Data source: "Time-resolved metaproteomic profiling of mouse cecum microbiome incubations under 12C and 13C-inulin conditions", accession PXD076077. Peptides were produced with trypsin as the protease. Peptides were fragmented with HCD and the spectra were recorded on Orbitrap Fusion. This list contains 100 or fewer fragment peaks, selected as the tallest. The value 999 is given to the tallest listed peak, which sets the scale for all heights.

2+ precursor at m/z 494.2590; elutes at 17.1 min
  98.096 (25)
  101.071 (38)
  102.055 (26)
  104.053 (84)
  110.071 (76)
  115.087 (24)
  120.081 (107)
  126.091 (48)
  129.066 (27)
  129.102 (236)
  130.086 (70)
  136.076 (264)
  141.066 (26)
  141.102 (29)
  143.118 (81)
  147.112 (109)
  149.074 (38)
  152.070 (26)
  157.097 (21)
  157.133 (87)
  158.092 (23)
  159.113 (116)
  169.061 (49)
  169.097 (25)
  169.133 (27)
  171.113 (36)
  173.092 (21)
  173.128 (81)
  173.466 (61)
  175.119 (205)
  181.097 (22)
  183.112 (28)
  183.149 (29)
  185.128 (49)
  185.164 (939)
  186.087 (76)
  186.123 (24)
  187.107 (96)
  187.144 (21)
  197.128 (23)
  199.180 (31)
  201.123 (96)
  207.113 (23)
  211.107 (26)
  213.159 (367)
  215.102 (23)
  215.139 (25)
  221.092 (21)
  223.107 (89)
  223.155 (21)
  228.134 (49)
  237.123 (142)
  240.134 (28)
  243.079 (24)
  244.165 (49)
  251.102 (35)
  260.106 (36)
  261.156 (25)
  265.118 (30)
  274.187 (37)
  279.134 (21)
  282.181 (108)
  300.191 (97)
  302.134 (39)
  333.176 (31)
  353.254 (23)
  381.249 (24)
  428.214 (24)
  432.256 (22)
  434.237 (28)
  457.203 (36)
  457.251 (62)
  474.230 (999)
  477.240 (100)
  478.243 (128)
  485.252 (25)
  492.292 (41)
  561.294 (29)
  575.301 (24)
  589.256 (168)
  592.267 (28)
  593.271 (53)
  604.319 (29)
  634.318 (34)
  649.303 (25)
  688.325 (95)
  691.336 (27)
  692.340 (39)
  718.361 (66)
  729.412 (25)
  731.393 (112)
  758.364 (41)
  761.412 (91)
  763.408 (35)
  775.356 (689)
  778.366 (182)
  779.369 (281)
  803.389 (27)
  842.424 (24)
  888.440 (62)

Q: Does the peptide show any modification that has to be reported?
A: Nope.

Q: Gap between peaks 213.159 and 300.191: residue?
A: The spacing of 87.032 matches serine (S), whose residue mass is 87.032.

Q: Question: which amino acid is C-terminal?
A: R (arginine).

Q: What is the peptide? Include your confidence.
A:
  VLSVDPSDR: 0.99

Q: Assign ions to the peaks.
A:
mz,ion
474.230,y4
185.164,a2
775.356,y7
213.159,b2
175.119,y1
589.256,y5
159.113,int. SV-CO
282.181,b3-H2O
300.191,b3
187.107,int. SV
201.123,int. LS
688.325,y6
173.128,int. LS-CO
888.440,y8
302.134,int. SVD
457.203,y4-NH3
183.112,int. LS-H2O
485.252,precursor-H2O²⁺
169.097,int. SV-H2O
381.249,b4-H2O
158.092,y1-NH3
215.102,int. VD

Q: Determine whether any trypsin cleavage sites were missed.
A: No, none.

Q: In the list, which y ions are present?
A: y1, y4, y5, y6, y7 and y8.

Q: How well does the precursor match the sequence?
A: Calc. m/z 494.2589, error +0.2 ppm.

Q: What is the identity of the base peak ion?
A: m/z 474.230 is assigned as y4, that is, the last 4 residues (PSDR), charge 1+.